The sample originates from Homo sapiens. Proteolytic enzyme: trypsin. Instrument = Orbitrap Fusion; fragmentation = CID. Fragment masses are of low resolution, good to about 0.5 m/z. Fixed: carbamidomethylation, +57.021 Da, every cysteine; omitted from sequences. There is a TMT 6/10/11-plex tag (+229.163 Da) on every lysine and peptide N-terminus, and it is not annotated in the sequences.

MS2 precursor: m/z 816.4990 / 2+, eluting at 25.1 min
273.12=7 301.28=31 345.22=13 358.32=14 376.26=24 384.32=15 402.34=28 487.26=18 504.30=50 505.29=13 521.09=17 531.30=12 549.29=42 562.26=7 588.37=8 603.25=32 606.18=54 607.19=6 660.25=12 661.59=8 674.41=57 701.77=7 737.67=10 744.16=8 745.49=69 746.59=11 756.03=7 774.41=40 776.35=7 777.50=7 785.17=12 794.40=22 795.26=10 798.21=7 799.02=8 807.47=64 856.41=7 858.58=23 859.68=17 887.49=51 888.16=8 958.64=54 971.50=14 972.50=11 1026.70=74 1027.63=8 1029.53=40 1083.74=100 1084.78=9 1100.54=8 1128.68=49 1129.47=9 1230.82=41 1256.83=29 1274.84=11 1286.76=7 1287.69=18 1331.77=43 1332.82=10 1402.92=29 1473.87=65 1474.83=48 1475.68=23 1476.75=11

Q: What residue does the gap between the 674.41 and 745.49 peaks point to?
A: Subtraction gives 71.08, which matches the residue mass of alanine (A) (71.04).

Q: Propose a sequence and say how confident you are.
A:
1. ATFGPAIAAVQK	0.99

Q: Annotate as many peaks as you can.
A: y9+ 1083.74; y8+ 1026.70; y5+ 745.49; precursor-H2O++ 807.47; y4+ 674.41; b8+ 958.64; b7+ 887.49; y2+ 504.30; b10+ 1128.68; y11+ 1331.77; b3+ 549.29; y10+ 1230.82; b6+ 774.41; b9+ 1029.53; y3+ 603.25; b1+ 301.28; b11+ 1256.83; b2+ 402.34; y1+ 376.26; y6+ 858.58; y2-NH3+ 487.26; b2-H2O+ 384.32; y1-H2O+ 358.32; y2+ 13C 505.29; b3-H2O+ 531.30; y5+ 13C 746.59; y11+ 13C 1332.82; y9+ 13C 1084.78; b4-H2O+ 588.37; y8+ 13C 1027.63; a1+ 273.12

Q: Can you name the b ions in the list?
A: b1, b2, b3, b6, b7, b8, b9, b10 and b11.

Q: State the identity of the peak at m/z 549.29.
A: The peak at m/z 549.29 is assigned to b3+, which represents the first 3 residues (ATF), charge 1+.

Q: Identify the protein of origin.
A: Putative ATP-dependent DNA helicase DDX12 (DDX12P, Q92771), residues 905 to 916; it is shared, with other genes numbering 2.